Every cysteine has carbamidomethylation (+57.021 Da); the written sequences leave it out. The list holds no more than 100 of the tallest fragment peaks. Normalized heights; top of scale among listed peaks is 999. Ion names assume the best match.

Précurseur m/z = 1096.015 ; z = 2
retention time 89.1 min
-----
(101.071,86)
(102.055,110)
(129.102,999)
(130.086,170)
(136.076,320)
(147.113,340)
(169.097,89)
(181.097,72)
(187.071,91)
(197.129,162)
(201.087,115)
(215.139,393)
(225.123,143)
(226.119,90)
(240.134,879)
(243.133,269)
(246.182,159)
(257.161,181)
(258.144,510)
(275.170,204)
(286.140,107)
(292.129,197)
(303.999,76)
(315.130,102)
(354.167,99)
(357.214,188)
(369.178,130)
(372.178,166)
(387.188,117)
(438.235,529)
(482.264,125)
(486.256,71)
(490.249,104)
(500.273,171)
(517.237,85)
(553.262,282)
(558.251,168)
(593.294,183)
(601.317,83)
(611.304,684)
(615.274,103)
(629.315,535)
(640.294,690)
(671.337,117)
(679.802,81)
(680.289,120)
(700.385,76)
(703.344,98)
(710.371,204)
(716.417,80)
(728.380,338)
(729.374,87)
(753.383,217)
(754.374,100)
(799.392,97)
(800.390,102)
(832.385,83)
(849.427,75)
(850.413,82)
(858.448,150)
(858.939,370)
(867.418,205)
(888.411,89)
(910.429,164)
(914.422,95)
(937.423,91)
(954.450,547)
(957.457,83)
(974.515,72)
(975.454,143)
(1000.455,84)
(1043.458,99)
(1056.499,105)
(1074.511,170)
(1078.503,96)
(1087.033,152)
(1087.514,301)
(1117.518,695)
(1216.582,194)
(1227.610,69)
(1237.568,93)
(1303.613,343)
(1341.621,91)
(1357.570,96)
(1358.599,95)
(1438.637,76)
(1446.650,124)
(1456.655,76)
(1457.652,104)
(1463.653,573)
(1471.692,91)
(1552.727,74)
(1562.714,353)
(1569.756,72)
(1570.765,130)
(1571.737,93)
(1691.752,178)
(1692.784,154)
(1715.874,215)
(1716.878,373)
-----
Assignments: {"y1 +K": 147.113, "y2 +Q": 275.170, "y3 +Y": 438.235, "y4 +D": 553.262, "y5 +S": 640.294, "y6 +I": 753.383, "y7 +N": 867.418, "y8 +S": 954.450, "y9 +Y": 1117.518, "y10 +V": 1216.582, "y11 +S": 1303.613, "y12 +C": 1463.653, "y13 +V": 1562.714, "y14 +E": 1691.752, "y15++ +K": 910.429, "b2 +EL": 243.133, "b3 +E": 372.178, "b4 +K": 500.273, "b5 +E": 629.315, "b6 +V": 728.380, "b7 +C": 888.411, "b8 +S": 975.454, "b9 +V": 1074.511, "b10 +Y": 1237.568, "b12 +SN": 1438.637, "y1-H2O": 129.102, "y1-NH3": 130.086, "y2-H2O": 257.161, "y2-NH3": 258.144, "y8-NH3": 937.423, "b2-H2O": 225.123, "b3-H2O": 354.167, "b4-H2O": 482.264, "b5-H2O": 611.304, "b6-H2O": 710.371, "b9-H2O": 1056.499, "a1": 102.055, "a2": 215.139, "a5": 601.317, "a6": 700.385, "precursor-NH3++": 1087.514, "internal-YQ": 292.129, "internal-KEV": 357.214, "internal-EKE-H2O": 369.178, "internal-EKE": 387.188, "internal-EKEV": 486.256, "imm. Q": 101.071, "imm. Y": 136.076}
Sequence: ELEKEVCSVYSNISDYQK
Probability correct: 99%
Monoisotopic mass: 2190.0151 Da; Matched intensity: 66%; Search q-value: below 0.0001; Protein match: Acetyl-coenzyme A carboxylase carboxyl transferase subunit alpha (accA, A0AAI8MML1); Position in protein: 36-53; Neutral mass: 2190.015 Da; Order taken from the database: E1-L2

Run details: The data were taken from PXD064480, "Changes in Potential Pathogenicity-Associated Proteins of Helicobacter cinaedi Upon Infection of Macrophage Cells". The sample under study is from Helicobacter cinaedi CCUG 18818 = ATCC BAA-847. Sample details: strain: ATCC BAA-847. The proteins had been digested by trypsin. The mass spectrometer used for acquisition was Q Exactive HF.